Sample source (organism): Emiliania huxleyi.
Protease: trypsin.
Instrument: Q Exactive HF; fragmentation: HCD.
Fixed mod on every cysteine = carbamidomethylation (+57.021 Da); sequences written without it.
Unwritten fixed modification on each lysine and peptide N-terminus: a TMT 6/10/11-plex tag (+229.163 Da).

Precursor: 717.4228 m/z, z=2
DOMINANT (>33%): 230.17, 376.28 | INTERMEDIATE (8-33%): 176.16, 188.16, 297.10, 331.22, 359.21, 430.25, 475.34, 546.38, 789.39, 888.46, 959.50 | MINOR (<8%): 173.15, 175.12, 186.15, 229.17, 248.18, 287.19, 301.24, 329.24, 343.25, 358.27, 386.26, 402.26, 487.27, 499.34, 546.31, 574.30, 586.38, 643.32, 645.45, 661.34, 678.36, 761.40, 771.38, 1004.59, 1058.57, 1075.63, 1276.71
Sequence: EAGSSQVAVK (99%)
Mods: only the fixed ones
Formula: C56[13C]8H110N14[15N]2O20
Theoretical neutral mass: 1432.8291 Da
Explained intensity: 76%
Backbone bonds with an ion: 9 of 9
Source protein: Uncharacterized protein (EHUX00137_LOCUS15615, A0A7S3WAH7)
Position in protein: 291-300
Species: Emiliania huxleyi
Observed mass: 1432.831 Da
Order not shown by the fragments: none
Peaks accounted for: y1 +K 376.28, y2 +V 475.34, y3 +A 546.38, y4 +V 645.45, y8 1004.59, y9 +A 1075.63, b1 +E 359.21, b2 +A 430.25, b3 +G 487.27, b4 +S 574.30, b5 +S 661.34, b6 +Q 789.39, b7 +V 888.46, b8 +A 959.50, b9 +V 1058.57, y1-H2O 358.27, b5-H2O 643.32, b6-H2O 771.38, a1 331.22, a2 402.26, a4 546.31, a6 761.40, cleaved tag 230.17